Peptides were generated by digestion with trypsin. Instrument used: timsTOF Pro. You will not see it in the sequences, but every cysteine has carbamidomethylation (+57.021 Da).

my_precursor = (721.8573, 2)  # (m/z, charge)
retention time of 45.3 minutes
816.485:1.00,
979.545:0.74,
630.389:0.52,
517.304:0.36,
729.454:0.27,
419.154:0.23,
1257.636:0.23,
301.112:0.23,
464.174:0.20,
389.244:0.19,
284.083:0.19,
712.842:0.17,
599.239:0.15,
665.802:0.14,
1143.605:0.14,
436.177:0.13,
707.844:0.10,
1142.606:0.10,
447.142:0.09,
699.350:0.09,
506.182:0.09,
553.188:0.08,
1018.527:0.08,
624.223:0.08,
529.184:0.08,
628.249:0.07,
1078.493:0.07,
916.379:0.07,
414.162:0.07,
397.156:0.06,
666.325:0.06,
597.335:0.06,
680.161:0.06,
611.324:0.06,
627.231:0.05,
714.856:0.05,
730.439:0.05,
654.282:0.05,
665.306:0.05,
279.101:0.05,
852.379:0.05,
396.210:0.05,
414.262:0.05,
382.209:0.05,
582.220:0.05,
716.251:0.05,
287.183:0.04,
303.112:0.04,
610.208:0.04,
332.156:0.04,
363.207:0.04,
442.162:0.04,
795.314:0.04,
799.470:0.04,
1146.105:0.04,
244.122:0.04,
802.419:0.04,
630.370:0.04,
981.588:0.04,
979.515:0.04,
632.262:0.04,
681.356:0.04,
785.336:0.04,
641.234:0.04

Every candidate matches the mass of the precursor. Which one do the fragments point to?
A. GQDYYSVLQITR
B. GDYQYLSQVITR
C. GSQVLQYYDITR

GQDYYSVLQITR, choice A. Matched b and y ions stand at 11 for A, 5 for B and 1 for C.

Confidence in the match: very strong
Ion assignments:
ion	m/z
b3-NH3	284.083
b3	301.112
y3	389.244
internal-YYS	414.162
a4	436.177
b4-NH3	447.142
b4	464.174
y4	517.304
internal-DYYS	529.184
a5	599.239
b5-NH3	610.208
b5	627.231
y5	630.389
y6	729.454
b7-H2O	795.314
y7	816.485
y8	979.545
y9	1142.606
y9 isotope	1143.605
y10	1257.636